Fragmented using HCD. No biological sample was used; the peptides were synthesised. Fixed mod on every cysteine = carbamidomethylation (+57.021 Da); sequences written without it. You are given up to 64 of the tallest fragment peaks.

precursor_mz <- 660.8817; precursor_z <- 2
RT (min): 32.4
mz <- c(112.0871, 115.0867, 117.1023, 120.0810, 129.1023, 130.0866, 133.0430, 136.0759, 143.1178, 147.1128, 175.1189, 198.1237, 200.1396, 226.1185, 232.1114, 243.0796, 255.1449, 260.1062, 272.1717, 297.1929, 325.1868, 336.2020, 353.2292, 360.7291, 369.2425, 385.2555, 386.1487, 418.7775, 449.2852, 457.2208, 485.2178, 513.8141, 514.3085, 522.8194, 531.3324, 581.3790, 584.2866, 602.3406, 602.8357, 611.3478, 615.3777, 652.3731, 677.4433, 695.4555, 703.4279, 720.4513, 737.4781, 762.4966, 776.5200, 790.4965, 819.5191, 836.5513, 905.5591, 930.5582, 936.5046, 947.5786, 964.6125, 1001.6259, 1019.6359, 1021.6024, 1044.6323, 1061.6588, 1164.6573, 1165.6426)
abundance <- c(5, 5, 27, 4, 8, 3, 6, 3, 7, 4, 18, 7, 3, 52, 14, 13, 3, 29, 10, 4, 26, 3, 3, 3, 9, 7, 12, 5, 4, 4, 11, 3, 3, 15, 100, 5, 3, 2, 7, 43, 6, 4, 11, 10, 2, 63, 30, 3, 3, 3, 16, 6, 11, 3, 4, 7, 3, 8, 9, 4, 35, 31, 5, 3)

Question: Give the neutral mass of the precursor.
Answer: 1319.749 Da, where the mass equals 2 times (m/z − 1.00728).

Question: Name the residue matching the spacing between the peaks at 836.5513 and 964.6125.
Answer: Subtraction gives 128.0612, which matches the residue mass of glutamine (Q) (128.0586).

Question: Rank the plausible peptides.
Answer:
#1 VCPQVPVRLPR (99%)

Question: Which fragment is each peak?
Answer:
112.0871  imm. R-NH3
133.0430  imm. C(cam)
175.1189  y1
198.1237  PQ-CO internal
226.1185  PQ internal
232.1114  a2
255.1449  y2-NH3
260.1062  b2
272.1717  y2
325.1868  PQV internal
353.2292  PVR internal
360.7291  y6-NH3 2+
369.2425  y6 2+
385.2555  y3
386.1487  CPQ internal
418.7775  y7 2+
457.2208  a4
485.2178  b4
522.8194  y9-NH3 2+
531.3324  y9 2+
584.2866  b5
602.8357  y10-NH3 2+
611.3478  y10 2+
652.3731  precursor-NH3 2+
720.4513  y6-NH3
737.4781  y6
819.5191  y7-NH3
836.5513  y7
936.5046  b8
947.5786  y8-NH3
964.6125  y8
1044.6323  y9-NH3
1061.6588  y9